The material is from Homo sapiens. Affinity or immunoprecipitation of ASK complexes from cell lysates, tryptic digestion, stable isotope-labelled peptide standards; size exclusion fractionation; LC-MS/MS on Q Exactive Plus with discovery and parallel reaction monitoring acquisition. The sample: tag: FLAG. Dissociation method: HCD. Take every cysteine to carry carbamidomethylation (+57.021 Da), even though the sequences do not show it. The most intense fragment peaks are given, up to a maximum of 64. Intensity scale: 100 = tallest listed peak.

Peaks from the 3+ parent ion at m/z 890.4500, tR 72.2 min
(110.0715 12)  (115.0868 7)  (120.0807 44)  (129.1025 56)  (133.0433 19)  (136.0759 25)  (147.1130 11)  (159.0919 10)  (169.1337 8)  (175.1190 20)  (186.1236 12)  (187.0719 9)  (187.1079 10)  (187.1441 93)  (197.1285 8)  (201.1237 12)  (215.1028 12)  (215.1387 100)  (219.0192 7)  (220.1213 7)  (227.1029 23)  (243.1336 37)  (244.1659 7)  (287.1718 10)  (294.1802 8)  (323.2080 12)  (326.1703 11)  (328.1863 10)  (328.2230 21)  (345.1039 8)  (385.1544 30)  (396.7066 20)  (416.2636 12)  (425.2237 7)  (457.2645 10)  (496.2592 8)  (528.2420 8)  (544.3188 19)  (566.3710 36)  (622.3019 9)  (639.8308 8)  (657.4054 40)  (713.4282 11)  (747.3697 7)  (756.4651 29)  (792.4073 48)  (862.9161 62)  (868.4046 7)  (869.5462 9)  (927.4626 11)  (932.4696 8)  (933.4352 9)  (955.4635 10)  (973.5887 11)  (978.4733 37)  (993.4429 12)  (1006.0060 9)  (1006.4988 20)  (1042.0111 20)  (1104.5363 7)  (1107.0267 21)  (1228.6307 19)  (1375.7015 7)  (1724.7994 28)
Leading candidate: TIIEMATGKPPFYELGEPQAAMFK
Match probability: 99%
Chemical formula: C123H189N27O35S2
Calculated mass: 2668.3281 Da
Intensity explained: 58%
Bond coverage: 11 of 23
Protein match: Mitogen-activated protein kinase kinase kinase 5 (MAP3K5, Q99683)
Protein positions: 870-893
Neutral mass: 2668.328 Da
Order not shown by the fragments: T1-I2, M5-A6, T7-K9, P10-L15, G16-E17, P18-A20
Identified fragments: b2 (215.14); a2 (187.14); y15(2+) (862.92); y1-H2O (129.10); y7 (792.41); immonium F (120.08); IE internal (243.13); y9 (978.47); immonium Y (136.08); EP internal (227.10); b3 (328.22); y20(2+) (1107.03); y7(2+) (396.71); y18(2+) 13C (1006.50); GK internal (186.12); KPP internal (323.21); y1 (147.11); b4 (457.26); TGK internal (287.17); y18(2+) (1006.01); GE internal (187.07); y4 (496.26); b2-H2O (197.13); y2 (294.18); y3 (425.22); PPFYEL internal (747.37)